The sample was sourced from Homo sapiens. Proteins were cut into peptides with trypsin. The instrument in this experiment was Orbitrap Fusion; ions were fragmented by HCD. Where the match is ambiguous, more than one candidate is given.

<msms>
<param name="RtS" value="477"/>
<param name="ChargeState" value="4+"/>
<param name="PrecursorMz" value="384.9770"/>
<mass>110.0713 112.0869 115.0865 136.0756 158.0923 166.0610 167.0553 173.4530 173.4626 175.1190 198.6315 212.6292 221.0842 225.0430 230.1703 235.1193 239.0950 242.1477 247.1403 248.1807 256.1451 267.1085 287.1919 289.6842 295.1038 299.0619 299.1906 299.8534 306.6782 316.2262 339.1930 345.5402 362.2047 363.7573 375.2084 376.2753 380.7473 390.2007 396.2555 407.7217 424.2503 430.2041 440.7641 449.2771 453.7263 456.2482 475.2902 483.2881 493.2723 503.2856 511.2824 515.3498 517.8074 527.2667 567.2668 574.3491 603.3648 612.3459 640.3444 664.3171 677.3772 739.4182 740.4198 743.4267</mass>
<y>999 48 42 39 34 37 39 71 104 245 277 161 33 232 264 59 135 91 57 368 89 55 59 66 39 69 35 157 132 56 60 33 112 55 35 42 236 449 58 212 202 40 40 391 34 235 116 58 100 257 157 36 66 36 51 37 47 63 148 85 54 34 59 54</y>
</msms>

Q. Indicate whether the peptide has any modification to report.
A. Affirmative: a TMT 6/10/11-plex tag on the N-terminus, carbamidomethylation on C1 and a TMT 6/10/11-plex tag on K7.

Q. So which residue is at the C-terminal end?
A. R (arginine).

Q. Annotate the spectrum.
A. y1 +R = 175.12, y3(2+) +VK[TMT6plex] = 316.23, y4(2+) +E = 380.75, y5(2+) +H = 449.28, y5(3+) = 299.85, y6(2+) +H = 517.81, y6(3+) = 345.54, y7(2+) +L = 574.35, b1 +[TMT6plex]-C[Carbamidomethyl] = 390.20, b2 +L = 503.29, b3 +H = 640.34, b5(2+) +HE = 453.73, y1-17 = 158.09, y2-17 = 515.35, y5-17(2+) = 440.76, a1 = 362.20, a2 = 475.29, a3 = 612.35, internal HE = 267.11, H immonium = 110.07, R-17 immonium = 112.09, cleaved tag = 230.17

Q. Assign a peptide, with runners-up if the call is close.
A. [TMT6plex]-C[Carbamidomethyl]LHHEVK[TMT6plex]R
Certainty: 99%

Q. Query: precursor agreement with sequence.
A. Since the calculated m/z is 384.9763, the error works out to +1.8 ppm.

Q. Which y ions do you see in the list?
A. y1, y3, y4, y5, y6 and y7.